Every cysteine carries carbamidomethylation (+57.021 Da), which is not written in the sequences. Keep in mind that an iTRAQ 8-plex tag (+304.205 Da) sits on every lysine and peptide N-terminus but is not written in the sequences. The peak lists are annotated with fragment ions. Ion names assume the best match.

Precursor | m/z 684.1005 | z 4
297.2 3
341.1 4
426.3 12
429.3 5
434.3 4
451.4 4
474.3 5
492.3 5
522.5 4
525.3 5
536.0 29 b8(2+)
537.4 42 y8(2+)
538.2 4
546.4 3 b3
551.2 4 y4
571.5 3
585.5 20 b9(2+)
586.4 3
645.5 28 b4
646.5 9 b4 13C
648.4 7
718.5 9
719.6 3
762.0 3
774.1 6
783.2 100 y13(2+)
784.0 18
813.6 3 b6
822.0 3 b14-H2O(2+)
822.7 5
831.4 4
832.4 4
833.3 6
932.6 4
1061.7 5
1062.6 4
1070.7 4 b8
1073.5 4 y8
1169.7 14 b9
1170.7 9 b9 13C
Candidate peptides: {"GAIVPAQEVPPPTVPM[Oxidation]DYSW[Dioxidation]AR": "very weak, 35%"}
Observed mass: 2732.373 Da

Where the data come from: The analysed material came from Rattus rattus. Conditions of this sample: material: INS-1E insulinoma cells; strain: INS-1E. The enzyme used for digestion was trypsin. Fragmentation by CID; spectra measured on LTQ Orbitrap Velos. Fragment m/z values are accurate only to about 0.5.